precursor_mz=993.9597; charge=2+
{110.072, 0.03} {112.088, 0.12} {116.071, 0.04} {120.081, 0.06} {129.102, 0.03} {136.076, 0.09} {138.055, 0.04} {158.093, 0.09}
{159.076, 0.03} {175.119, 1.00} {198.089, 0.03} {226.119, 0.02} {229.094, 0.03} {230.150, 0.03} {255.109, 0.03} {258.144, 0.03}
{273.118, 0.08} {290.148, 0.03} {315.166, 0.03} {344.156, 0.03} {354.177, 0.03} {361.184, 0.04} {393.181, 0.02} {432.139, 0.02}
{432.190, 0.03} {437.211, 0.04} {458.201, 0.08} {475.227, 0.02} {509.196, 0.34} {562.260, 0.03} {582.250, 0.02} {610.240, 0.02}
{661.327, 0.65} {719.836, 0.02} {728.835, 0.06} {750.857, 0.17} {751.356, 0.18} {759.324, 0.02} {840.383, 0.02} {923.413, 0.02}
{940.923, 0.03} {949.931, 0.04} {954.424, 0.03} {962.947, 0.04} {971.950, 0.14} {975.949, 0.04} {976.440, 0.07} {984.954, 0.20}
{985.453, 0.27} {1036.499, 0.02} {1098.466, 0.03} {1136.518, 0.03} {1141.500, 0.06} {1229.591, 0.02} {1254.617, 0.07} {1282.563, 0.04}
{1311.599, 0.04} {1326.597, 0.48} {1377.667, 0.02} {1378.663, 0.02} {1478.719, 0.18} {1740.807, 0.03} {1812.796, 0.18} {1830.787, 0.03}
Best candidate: GTGGVDTAAVGGVFDVSNADR with a sodium ion in place of a proton (+21.982 Da); the site is not settled
Reliability: high, 90%
Protein match: Creatine kinase B-type (Ckb, Q04447); Position in protein: 321-341; Organism: Mus musculus; Neutral mass: 1985.905 Da
Interpreted peaks:
175.119 → y1
290.148 → y2
361.184 → y3
475.227 → y4
562.260 → y5
661.327 → y6
923.413 → y8
1136.518 → y11
1377.667 → y14
1478.719 → y15
159.076 → b2
273.118 → b4
509.196 → b6
610.240 → b7
1326.597 → b15
1812.796 → b20
158.093 → y1-NH3
344.156 → y3-NH3
458.201 → y4-NH3
759.324 → y7-NH3
198.089 → b3-H2O
255.109 → b4-H2O
354.177 → b5-H2O
582.250 → a7
984.954 → p-H2O^2+
985.453 → p-NH3^2+
315.166 → internal TGGV
112.088 → immonium R-NH3
120.081 → immonium F
1378.663 → y14 M+1

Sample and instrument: This sample is of Mus musculus origin. Proteins were cut into peptides with trypsin. The mass spectrometer was Q Exactive.